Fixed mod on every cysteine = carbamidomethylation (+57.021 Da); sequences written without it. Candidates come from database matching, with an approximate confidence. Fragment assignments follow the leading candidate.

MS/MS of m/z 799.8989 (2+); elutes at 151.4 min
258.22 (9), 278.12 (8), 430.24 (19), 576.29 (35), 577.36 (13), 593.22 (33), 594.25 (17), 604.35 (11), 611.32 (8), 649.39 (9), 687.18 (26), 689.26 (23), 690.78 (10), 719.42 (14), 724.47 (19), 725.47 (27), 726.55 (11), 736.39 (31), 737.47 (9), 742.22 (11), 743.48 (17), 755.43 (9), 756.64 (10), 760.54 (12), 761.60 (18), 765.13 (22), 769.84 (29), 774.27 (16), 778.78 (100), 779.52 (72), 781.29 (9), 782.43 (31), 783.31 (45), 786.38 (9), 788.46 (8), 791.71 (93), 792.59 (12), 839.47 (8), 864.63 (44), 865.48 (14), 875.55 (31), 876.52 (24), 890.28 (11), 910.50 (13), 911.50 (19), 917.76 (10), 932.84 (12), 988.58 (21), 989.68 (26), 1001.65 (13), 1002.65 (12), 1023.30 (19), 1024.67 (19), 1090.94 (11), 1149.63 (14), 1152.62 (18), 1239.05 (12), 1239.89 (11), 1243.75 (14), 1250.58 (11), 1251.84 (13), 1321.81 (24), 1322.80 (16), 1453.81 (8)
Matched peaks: 576.29 [y5+], 593.22 [b5-H2O+], 875.55 [y8+], 1321.81 [b12+], 689.26 [y6+], 988.58 [y9+], 430.24 [b4-H2O+], 724.47 [b6+], 743.48 [y7-NH3+], 1322.80 [b12+ 13C], 577.36 [y5+ 13C], 910.50 [b8+], 760.54 [y7+], 1250.58 [b11+], 839.47 [b7+], 611.32 [b5+], 278.12 [y2+]
Potential peptides:
1. (carb)-SVMSYIDAINLAMK (fairly high)
Modifications: carbamylation on the N-terminus
Precursor mass error: -0.7 ppm
Measured neutral mass: 1597.783 Da
Residues the ladder does not order: S1-Y5, N10-L11, M13-K14

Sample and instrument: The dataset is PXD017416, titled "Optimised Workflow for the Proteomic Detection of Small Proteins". The biological source of the sample is Bacillus subtilis subsp. subtilis str. 168. Experimental condition: strain: 168 trp+; material: cells; extract: Lys-C digest; method: LTQ Orbitrap Elite, CID. Tandem mass spectra were obtained by CID. The fragment scans are low resolution (about ±0.5 m/z).